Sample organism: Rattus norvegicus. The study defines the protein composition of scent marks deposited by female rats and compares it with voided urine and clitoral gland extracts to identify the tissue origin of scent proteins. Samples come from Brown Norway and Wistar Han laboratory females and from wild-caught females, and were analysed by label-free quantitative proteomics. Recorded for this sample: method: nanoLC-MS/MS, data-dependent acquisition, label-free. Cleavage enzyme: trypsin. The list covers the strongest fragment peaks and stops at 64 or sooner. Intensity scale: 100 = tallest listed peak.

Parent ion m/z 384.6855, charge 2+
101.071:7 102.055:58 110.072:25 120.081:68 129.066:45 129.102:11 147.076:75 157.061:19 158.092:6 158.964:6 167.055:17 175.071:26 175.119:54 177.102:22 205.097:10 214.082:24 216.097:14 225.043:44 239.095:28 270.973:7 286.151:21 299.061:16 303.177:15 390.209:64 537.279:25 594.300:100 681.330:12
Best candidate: SSGFSQR
Confidence in the match: confident, 99%
Formula: C31H49N11O12
Calculated monoisotopic mass: 767.3562 Da
Precursor error: +0.3 ppm
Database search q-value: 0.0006
Precursor neutral mass: 767.356 Da
Order not shown by the fragments: none
Identified fragments: 101.071 is immonium Q, 120.081 is immonium F, 147.076 is a2, 157.061 is b2-H2O, 158.092 is y1-NH3, 175.071 is b2, 175.119 is y1, 177.102 is int(GF-CO), 205.097 is int(GF), 214.082 is b3-H2O, 216.097 is int(SQ), 286.151 is y2-NH3, 303.177 is y2, 390.209 is y3, 537.279 is y4, 594.300 is y5, 681.330 is y6